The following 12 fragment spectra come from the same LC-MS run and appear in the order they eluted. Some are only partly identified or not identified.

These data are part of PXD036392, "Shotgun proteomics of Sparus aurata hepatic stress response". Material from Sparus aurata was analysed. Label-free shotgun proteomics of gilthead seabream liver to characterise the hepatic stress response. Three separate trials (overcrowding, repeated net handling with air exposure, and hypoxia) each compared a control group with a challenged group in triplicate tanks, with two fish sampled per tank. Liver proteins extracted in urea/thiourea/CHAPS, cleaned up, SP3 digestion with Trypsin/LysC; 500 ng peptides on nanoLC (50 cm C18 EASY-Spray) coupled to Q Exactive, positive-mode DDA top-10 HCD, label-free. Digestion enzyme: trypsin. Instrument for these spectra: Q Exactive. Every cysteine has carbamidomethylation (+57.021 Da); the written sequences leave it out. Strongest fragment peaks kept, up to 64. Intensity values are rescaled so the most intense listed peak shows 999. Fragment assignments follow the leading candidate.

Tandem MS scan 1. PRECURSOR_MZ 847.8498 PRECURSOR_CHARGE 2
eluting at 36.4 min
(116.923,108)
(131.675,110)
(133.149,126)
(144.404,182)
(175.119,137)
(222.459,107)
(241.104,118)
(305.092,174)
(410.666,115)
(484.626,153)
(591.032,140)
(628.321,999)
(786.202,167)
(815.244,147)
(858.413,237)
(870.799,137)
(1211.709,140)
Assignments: {"y5": 628.32, "y7": 858.41, "b3": 305.09, "y1": 175.12}
Proposed sequence: GSCMADGSATEPPVCR
Estimated confidence: fairly high, 90%
Modified residues: only the fixed ones
Elemental formula: C65H107N21O26S3
Cleavages seen: 4 of 15
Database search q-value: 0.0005
Observed mass: 1693.685 Da
Order taken from the database: G1-C3, M4-A9, T10-E11, P12-C15

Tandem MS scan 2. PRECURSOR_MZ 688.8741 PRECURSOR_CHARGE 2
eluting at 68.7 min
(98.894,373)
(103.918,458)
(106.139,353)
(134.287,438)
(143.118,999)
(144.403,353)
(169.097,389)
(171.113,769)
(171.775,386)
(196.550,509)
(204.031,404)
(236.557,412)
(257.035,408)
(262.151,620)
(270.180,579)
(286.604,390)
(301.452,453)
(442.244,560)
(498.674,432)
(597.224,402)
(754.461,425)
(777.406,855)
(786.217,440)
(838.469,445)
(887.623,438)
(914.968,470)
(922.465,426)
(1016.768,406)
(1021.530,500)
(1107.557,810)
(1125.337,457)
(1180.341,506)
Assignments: {"a2": 143.12, "y7": 777.41, "y11": 1107.56, "b2": 171.11, "y2": 262.15, "b3": 270.18}
Proposed sequence: AVVSGSVSTVLDSR
Estimated confidence: fairly high, 90%
Modified residues: none
Elemental formula: C57H101N17O22
Cleavages seen: 4 of 13
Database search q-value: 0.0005
Observed mass: 1375.734 Da
Order taken from the database: A1-V2, S4-V7, S8-D12, S13-R14

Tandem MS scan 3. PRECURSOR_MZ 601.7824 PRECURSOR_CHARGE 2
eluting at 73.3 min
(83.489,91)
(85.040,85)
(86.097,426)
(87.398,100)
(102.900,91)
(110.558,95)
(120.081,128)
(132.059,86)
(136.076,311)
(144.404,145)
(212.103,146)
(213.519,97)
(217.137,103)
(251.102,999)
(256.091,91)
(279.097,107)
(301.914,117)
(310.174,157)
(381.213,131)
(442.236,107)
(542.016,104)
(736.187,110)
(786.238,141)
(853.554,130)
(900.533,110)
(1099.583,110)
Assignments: {"a2": 251.10, "L/I immonium": 86.10, "Y immonium": 136.08, "y2": 310.17, "y3": 381.21, "b2": 279.10}
Proposed sequence: DYETEIAAYK
Estimated confidence: fairly high, 90%
Modified residues: none
Elemental formula: C54H79N11O20
Cleavages seen: 3 of 9
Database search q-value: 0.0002
Observed mass: 1201.550 Da
Order taken from the database: D1-Y2, E3-A7, Y9-K10

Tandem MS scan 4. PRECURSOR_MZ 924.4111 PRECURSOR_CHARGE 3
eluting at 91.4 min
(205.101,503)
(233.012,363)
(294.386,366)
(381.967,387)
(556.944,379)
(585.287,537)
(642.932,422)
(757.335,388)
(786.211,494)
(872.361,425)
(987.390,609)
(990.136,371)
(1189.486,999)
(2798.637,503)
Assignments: {"y11": 1189.49, "y9": 987.39, "y5": 585.29, "a2": 205.10, "y8": 872.36, "y7": 757.34}
Proposed sequence: TMYGLDSGIQSGATTVTTDDGDYSTSK
Estimated confidence: low, 60%
Observed mass: 2770.211 Da

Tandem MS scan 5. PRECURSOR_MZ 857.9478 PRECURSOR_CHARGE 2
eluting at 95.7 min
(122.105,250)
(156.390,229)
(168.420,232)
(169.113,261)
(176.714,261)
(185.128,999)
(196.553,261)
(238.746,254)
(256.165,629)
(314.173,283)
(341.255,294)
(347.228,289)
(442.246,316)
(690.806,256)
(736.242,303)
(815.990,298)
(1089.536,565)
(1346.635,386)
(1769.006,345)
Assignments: {"b2": 185.13, "b3": 256.17, "y10": 1089.54, "y12": 1346.64, "y3": 347.23, "internal-ALE": 314.17}
Proposed sequence: LAALEQGIQEGEESLK
Estimated confidence: fairly high, 90%
Modified residues: none
Elemental formula: C73H123N19O28
Cleavages seen: 5 of 15
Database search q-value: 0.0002
Observed mass: 1713.881 Da
Order taken from the database: L1-A2, E5-Q6, G7-E13, S14-K16

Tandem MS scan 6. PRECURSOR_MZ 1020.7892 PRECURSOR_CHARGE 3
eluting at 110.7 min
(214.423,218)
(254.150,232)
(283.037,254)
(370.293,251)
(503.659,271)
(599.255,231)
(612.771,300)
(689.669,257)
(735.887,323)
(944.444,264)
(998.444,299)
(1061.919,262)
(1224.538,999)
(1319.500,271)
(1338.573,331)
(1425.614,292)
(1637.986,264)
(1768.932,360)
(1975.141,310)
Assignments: {"y10": 1224.54, "y11": 1338.57, "y10^2+": 612.77, "y8": 998.44, "y12": 1425.61, "b10": 944.44}
Proposed sequence: GGSSFKPDPALMDFGQSNPEDEDLYSTR
Estimated confidence: low, 60%
Observed mass: 3059.346 Da

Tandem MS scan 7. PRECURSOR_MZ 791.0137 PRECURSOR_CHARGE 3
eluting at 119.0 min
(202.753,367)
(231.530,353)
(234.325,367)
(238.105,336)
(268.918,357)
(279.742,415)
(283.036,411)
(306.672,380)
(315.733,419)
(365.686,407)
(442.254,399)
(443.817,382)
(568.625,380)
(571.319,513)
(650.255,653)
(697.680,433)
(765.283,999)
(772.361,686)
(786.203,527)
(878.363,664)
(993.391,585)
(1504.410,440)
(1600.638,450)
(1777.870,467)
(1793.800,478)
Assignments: {"y6": 765.28, "b7": 772.36, "y7": 878.36, "y5": 650.26, "y8": 993.39}
Proposed sequence: EFASSHIPGASFFDIDECADR
Estimated confidence: fairly high, 90%
Modified residues: only the fixed ones
Elemental formula: C103H147N27O36S
Cleavages seen: 5 of 20
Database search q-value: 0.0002
Observed mass: 2370.019 Da
Order taken from the database: E1-I7, P8-F13, E17-R21

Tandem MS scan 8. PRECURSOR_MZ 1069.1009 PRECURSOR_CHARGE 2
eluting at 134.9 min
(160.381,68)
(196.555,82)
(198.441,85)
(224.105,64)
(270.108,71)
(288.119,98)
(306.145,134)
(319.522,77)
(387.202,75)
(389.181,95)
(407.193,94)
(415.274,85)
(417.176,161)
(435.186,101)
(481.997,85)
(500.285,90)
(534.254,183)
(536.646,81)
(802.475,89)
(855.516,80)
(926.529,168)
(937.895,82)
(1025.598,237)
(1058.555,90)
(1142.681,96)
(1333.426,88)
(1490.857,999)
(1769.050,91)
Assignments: {"y15": 1490.86, "y10": 1025.60, "b5": 534.25, "y9": 926.53, "b4-18": 417.18, "internal-SAF": 306.15, "b4": 435.19, "b3": 288.12, "a4": 407.19, "y16^2+": 802.48, "b3-18": 270.11}
Proposed sequence: ESAFVIPGPTLVSPVQTPIGK
Estimated confidence: fairly high, 90%
Modified residues: none
Elemental formula: C99H161N23O29
Cleavages seen: 6 of 20
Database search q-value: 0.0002
Observed mass: 2136.187 Da
Order taken from the database: E1-A3, P7-L11, S13-K21

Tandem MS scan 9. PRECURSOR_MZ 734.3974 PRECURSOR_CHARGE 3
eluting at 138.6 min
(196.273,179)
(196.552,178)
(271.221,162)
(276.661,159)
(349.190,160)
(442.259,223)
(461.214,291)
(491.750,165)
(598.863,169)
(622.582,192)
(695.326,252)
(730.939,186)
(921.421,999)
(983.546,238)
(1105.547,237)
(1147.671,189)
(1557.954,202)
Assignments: {"y7": 921.42, "y7^2+": 461.21, "y5": 695.33, "b9": 983.55, "y9": 1105.55}
Proposed sequence: DLRLPSVTTIAIPEGYNWR
Estimated confidence: low, 60%
Observed mass: 2200.170 Da

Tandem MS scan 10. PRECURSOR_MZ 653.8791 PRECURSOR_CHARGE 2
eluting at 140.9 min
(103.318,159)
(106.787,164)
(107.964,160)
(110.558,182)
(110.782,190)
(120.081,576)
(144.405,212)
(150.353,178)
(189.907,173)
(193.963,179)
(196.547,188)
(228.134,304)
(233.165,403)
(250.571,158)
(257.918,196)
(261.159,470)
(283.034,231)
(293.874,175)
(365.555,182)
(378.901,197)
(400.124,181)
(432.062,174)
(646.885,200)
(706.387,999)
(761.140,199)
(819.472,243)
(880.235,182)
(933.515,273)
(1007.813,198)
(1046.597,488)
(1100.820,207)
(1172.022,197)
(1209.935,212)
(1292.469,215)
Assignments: {"y6": 706.39, "F immonium": 120.08, "y9": 1046.60, "b2": 261.16, "a2": 233.17, "y8": 933.52, "y7": 819.47}
Proposed sequence: FILNLPSFTVR
Estimated confidence: fairly high, 90%
Modified residues: none
Elemental formula: C63H99N15O15
Cleavages seen: 4 of 10
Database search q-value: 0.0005
Observed mass: 1305.744 Da
Order taken from the database: F1-I2, P6-R11

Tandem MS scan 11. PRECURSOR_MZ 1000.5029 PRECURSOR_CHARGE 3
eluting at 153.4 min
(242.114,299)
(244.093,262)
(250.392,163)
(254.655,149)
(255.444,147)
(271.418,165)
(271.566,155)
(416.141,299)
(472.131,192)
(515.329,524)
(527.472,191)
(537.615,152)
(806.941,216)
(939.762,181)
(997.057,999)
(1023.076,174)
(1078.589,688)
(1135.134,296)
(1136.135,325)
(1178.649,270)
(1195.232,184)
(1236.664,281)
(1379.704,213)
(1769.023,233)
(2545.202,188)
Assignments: {"y17^2+": 997.06, "y18^2+": 1078.59, "y4": 515.33, "b3": 242.11, "y19^2+": 1135.13, "y20^2+": 1178.65, "internal-NE": 244.09, "y13^2+": 806.94, "y24^2+": 1379.70}
Proposed sequence: (ac)-AGADGDDSLYPIAVLIDELRNEDVQLR
Estimated confidence: fairly high, 90%
Modified residues: acetylation on the N-terminus
Elemental formula: C129H207N35O47
Cleavages seen: 7 of 26
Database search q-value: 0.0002
Observed mass: 2998.487 Da
Order taken from the database: A1-A3, D4-D7, P11-V14, L15-D23, V24-R27

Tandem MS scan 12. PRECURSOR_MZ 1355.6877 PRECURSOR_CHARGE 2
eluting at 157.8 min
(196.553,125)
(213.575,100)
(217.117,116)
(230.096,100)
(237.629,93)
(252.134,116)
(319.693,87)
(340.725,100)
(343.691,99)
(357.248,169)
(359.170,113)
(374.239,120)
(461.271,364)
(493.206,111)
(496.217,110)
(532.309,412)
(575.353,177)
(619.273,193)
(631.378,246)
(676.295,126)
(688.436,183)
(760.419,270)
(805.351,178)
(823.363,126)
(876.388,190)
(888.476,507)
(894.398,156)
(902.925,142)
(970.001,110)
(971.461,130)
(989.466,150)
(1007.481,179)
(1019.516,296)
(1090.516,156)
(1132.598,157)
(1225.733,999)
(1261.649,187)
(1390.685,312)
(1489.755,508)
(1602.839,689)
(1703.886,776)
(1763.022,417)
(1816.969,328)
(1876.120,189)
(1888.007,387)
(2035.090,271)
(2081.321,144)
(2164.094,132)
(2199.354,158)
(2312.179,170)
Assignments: {"y16": 1703.89, "y15": 1602.84, "y14": 1489.76, "y9": 888.48, "y5": 532.31, "y18": 1888.01, "y4": 461.27, "y17": 1816.97, "y13": 1390.69, "y10": 1019.52, "y19": 2035.09, "y7": 760.42, "y6": 631.38, "internal-PGTSFE": 619.27, "b9-18": 876.39, "y12": 1261.65, "b10": 1007.48, "b8-18": 805.35, "y11": 1132.60, "b11-18": 1090.52, "b9": 894.40, "b10-18": 989.47, "b7": 676.30, "b8": 823.36, "y3": 374.24}
Proposed sequence: GPGTSFEFALTIVEELMGAEVASQVK
Estimated confidence: high, 99%
Modified residues: none
Elemental formula: C121H192N28O40S
Cleavages seen: 16 of 25
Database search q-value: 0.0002
Observed mass: 2709.361 Da
Order taken from the database: G1-E7, G18-A19, Q24-K26